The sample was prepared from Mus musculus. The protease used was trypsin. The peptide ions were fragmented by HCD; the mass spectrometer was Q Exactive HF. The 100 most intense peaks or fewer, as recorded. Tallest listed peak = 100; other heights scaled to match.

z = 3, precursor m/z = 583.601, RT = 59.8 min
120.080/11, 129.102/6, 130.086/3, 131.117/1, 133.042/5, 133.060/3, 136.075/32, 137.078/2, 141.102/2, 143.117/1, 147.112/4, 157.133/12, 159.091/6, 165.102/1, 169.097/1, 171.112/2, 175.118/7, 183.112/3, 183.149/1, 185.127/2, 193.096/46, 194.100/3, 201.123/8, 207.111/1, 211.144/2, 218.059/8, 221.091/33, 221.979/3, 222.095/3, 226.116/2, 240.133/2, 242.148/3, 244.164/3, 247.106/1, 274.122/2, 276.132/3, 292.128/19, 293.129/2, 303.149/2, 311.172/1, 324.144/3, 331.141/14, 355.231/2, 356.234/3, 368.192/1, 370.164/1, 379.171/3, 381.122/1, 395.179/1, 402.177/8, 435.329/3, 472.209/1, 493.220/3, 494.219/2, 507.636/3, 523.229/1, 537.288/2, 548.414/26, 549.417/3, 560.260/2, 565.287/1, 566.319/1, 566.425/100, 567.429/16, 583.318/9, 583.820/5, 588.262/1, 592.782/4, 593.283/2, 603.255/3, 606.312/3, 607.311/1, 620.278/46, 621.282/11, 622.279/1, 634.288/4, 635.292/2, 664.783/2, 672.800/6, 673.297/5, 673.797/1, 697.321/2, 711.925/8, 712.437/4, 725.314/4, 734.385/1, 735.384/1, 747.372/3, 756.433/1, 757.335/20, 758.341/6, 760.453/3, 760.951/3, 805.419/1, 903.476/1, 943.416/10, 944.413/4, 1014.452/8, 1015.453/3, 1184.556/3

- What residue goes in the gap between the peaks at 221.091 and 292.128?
  Measured gap 71.037 versus residue mass 71.037: a match to alanine (A).

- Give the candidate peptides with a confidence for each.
  GYAIC(cam)GLAWHPTC(cam)SR
Est. probability: 0.99

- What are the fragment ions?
  - C(cam) immonium, 133.042
- Y immonium, 136.075
- Y immonium isotope, 137.078
- internal-GL-CO, 143.117
- internal-AI-CO, 157.133
- W immonium, 159.091
- internal-GL, 171.112
- y(1)+, 175.118
- internal-AI, 185.127
- a(2)+, 193.096
- a(2)+ isotope, 194.100
- internal-C(cam)G, 218.059
- b(2)+, 221.091
- b(2)+ isotope, 222.095
- internal-GLA, 242.148
- internal-IC(cam), 274.122
- b(3)+, 292.128
- b(3)+ isotope, 293.129
- internal-WH, 324.144
- internal-IC(cam)G, 331.141
- y(6)-H2O++, 370.164
- y(6)++, 379.171
- internal-AWH, 395.179
- internal-AIC(cam)G, 402.177
- y(7)++, 472.209
- y(4)+, 523.229
- y(10)++, 592.782
- y(10)++ isotope, 593.283
- y(5)-NH3+, 603.255
- y(5)+, 620.278
- y(5)+ isotope, 621.282
- y(11)++, 672.800
- y(11)++ isotope, 673.297
- y(11)++ 2nd isotope, 673.797
- y(6)+, 757.335
- y(6)+ isotope, 758.341
- y(7)+, 943.416
- y(7)+ isotope, 944.413
- y(8)+, 1014.452
- y(8)+ isotope, 1015.453
- y(10)+, 1184.556

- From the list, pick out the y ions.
  y1, y4, y5, y6, y7, y8, y10 and y11.

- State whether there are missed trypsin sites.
  No.